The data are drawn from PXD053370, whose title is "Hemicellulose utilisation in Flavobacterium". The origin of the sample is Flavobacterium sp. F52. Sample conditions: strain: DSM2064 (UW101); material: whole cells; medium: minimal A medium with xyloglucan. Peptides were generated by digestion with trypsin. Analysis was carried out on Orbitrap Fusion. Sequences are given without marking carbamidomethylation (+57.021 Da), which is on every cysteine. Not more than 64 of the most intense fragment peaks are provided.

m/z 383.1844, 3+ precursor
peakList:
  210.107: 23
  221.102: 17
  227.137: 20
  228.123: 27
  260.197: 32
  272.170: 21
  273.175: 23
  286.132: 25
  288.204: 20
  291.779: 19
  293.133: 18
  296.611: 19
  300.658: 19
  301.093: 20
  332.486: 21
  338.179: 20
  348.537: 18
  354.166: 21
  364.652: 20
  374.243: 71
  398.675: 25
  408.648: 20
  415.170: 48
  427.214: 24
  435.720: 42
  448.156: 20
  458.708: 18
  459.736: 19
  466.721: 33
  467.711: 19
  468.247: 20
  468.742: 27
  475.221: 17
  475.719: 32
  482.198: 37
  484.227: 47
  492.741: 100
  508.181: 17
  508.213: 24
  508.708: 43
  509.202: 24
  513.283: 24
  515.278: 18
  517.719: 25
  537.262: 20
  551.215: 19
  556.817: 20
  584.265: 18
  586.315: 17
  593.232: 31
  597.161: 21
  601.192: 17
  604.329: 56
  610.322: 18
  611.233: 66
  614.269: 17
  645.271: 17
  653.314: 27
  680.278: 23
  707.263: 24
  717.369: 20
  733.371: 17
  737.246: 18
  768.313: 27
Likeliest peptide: YNHETENLK (firm, 99%)
Monoisotopic mass: 1146.5306 Da
Explained intensity: 30%
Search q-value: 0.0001
Measured neutral mass: 1146.531 Da
Order not shown by the fragments: L8-K9
Peak identities:
y2	260.197
y3	374.243
b3	415.170
y7-NH3^2	427.214
y7^2	435.720
NHET internal	482.198
y8-NH3^2	484.227
y8^2	492.741
y5-H2O	586.315
y5	604.329
b5	645.271
y6	733.371